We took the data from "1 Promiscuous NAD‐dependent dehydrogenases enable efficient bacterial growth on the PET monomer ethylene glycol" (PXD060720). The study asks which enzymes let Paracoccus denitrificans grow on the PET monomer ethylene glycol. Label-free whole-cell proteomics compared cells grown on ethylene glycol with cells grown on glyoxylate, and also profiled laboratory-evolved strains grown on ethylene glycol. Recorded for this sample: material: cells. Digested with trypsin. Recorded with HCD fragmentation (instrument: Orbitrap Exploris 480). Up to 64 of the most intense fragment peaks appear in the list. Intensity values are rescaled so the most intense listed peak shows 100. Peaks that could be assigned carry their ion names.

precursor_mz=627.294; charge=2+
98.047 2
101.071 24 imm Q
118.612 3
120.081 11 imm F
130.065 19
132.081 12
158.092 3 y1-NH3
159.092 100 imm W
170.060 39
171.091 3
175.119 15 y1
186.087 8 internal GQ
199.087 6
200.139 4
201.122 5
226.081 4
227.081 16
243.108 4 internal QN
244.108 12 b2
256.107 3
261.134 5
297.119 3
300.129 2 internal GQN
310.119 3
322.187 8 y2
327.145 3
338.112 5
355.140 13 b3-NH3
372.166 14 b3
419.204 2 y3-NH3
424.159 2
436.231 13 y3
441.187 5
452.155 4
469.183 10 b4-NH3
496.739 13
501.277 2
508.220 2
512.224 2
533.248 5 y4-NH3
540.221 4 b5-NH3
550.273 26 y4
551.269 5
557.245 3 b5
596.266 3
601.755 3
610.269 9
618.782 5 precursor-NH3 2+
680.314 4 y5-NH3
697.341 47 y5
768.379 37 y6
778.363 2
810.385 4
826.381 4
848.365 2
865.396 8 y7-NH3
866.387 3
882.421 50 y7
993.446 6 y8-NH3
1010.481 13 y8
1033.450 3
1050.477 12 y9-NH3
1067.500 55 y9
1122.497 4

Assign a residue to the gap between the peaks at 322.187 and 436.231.
The residue mass of asparagine (N) is 114.043, which matches the gap of 114.044.

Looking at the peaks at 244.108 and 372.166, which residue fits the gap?
The spacing comes out at 128.058. That corresponds to glutamine (Q), residue mass 128.059.

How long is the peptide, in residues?
10 residues in total.

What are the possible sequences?
1. WGQNAFNNFR (prob. 0.99)